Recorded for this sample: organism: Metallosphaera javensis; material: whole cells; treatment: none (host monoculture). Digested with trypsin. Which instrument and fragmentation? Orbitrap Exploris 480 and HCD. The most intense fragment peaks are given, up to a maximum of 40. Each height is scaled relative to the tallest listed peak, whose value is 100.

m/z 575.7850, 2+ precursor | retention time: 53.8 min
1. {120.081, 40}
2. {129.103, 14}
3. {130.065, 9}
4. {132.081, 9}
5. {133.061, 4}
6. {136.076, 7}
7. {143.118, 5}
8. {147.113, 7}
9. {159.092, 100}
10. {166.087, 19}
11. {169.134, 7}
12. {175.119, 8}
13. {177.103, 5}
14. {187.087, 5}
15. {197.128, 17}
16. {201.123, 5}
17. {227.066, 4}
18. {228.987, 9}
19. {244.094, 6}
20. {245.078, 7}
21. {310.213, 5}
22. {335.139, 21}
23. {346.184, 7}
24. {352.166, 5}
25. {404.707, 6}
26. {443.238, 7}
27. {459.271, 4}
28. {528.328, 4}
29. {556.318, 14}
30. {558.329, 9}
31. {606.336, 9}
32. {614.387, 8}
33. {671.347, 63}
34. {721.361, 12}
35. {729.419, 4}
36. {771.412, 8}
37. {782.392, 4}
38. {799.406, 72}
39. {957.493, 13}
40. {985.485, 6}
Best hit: RQTGLDQWF (confidence 0.99)
Modifications: none
Molecular formula: C52H75N15O15
Theoretical neutral mass: 1149.5567 Da
Share of listed intensity explained: 63%
Bonds covered: 5 of 8
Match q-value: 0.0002
Neutral mass: 1149.555 Da
Order taken from the database: R1-G4
Interpreted peaks: 120.081 (immonium F), 159.092 (immonium W), 166.087 (y1), 244.094 (DQ internal), 352.166 (y2), 443.238 (b4), 528.328 (a5), 556.318 (b5), 671.347 (b6), 771.412 (a7), 799.406 (b7), 957.493 (a8), 985.485 (b8)
Probably co-isolated: EDALDFIGNR, charge 2, m/z 575.28; its peaks: 175.119 (y1), 245.078 (b2), 346.184 (y3), 459.271 (y4), 606.336 (y5), 721.361 (y6)